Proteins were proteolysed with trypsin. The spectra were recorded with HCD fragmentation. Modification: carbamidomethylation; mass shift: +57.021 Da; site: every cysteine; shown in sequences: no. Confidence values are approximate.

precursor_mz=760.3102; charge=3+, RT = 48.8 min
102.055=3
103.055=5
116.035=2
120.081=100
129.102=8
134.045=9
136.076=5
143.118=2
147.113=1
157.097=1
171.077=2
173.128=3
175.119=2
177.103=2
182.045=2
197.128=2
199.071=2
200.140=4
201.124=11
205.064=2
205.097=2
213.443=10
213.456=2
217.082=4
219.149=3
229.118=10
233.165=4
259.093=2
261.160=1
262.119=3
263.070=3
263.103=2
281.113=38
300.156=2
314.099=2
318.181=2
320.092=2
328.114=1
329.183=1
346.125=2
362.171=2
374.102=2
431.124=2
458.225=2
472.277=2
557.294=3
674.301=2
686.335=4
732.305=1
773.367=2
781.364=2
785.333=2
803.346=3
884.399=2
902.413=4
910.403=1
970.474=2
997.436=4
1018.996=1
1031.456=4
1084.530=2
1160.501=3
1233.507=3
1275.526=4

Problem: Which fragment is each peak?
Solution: 134.045 [y1 +D] | 281.113 [y2 +F] | 229.118 [b2 +VE] | 300.156 [b3 +A] | 557.294 [b5 +KE] | 686.335 [b6 +E] | 773.367 [b7 +S] | 902.413 [b8 +E] | 1031.456 [b9 +E] | 1233.507 [b11 +SD] | 116.035 [y1-H2O] | 263.103 [y2-H2O] | 884.399 [b8-H2O] | 201.124 [a2] | 177.103 [int(GF-CO)] | 199.071 [int(ES-H2O)] | 200.140 [int(AK)] | 205.064 [int(M[Oxidation]G)] | 205.097 [int(GF)] | 217.082 [int(ES)] | 233.165 [int(LF-CO)] | 259.093 [int(EE)] | 261.160 [int(LF)] | 262.119 [int(GFG)] | 263.070 [int(DM[Oxidation])] | 318.181 [int(FGL)] | 320.092 [int(DM[Oxidation]G)] | 328.114 [int(EES-H2O)] | 329.183 [int(EAK)] | 346.125 [int(EES)] | 458.225 [int(EAKE)] | 102.055 [Imm-E] | 120.081 [Imm-F]

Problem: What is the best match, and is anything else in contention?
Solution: VEAKEESEESDEDM[Oxidation]GFGLFD
Conf.: near certain